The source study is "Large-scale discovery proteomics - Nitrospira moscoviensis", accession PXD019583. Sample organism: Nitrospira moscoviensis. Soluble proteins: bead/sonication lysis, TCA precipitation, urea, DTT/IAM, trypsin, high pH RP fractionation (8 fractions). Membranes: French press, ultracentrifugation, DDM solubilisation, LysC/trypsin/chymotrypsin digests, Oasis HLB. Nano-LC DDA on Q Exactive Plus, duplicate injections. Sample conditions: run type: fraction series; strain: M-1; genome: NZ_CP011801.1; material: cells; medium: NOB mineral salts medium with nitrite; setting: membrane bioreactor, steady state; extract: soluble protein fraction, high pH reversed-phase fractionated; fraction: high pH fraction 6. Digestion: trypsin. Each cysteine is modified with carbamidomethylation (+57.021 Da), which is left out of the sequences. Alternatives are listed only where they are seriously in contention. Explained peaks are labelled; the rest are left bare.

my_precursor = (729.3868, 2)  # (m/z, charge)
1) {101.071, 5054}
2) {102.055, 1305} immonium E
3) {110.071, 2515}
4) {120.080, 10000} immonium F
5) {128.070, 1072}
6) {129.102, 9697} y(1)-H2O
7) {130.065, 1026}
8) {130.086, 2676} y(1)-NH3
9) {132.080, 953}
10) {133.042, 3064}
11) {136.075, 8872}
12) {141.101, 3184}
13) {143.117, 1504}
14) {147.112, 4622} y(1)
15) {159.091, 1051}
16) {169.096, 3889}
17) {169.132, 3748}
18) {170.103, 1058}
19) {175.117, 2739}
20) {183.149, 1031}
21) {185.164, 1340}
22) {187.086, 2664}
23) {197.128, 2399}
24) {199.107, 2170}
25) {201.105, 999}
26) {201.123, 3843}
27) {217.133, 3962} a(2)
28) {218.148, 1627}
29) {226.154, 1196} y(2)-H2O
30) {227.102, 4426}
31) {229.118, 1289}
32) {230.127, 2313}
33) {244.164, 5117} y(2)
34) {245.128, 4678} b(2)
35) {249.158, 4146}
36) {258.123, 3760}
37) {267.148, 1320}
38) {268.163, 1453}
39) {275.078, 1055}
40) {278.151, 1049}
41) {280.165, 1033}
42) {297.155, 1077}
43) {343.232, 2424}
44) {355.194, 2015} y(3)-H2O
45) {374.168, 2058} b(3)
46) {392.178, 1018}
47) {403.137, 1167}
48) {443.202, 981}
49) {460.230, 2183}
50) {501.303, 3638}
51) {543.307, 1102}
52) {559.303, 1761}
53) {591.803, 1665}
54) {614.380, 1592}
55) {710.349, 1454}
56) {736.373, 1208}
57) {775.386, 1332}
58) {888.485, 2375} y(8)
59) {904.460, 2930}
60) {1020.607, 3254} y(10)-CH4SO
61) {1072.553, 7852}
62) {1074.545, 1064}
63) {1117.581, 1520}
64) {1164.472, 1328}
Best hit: FPEPVIAM[+15.9949]AIEPK (confidence 90%)
Modifications: oxidation on M8; Formula: C68H108N14O19S; Calculated mass: 1456.7636 Da; Precursor mass error: -3.1 ppm; Explained intensity: 32%; From protein: Elongation factor G (fusA, A0A0K2G9I2); Protein positions: 403-415; Organism: Nitrospira moscoviensis; Measured neutral mass: 1456.759 Da